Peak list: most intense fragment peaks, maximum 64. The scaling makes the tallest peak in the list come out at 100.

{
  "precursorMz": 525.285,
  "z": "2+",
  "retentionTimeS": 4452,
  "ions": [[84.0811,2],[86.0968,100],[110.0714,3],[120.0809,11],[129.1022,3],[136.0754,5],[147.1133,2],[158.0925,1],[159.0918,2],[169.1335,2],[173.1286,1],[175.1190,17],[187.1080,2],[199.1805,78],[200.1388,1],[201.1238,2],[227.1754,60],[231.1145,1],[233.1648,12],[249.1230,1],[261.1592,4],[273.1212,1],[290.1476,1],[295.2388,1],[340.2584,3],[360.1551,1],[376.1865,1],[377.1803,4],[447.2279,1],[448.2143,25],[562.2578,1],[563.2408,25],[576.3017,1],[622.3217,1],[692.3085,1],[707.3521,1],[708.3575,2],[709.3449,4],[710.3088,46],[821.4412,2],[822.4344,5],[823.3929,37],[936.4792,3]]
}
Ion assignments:
175.1190  y1 +R
290.1476  y2 +D
377.1803  y3 +S
448.2143  y4 +A
710.3088  y6 +S[Formyl]F
823.3929  y7 +I
936.4792  y8 +L
227.1754  b2 +LL
340.2584  b3 +I
158.0925  y1-NH3
273.1212  y2-NH3
360.1551  y3-NH3
692.3085  y6-H2O
199.1805  a2
376.1865  internal-IS[Formyl]F
86.0968  immonium L/I
120.0809  immonium F
Sequence: LLIS[Formyl]FASDR [highly likely]
Mods: formylation on S4
Chemical formula: C47H76N12O15
Matched intensity: 82%
From protein: ATP-binding cassette sub-family C member 2 (ABCC2, Q92887)
Taxon: Homo sapiens
Observed mass: 1048.555 Da
Stretches of unproven order: S4-F5

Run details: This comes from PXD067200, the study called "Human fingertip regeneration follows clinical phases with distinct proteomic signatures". This one is from Homo sapiens. Human fingertip amputations were treated with a silicone finger cap with a reservoir from which wound fluid was collected at regular intervals during regeneration. Wound fluid proteomes were profiled by gel-based LC-MS/MS to characterize four clinically defined regeneration phases (coagulation, hypergranulation, proliferation, epithelialization). Each wound fluid sample was separated on a gel and cut into several regions that were measured separately. Sample conditions: material: wound fluid; clinical group: fingertip amputation wound; treatment: silicone finger cap. Digestion: trypsin. Data were collected on Q Exactive HF.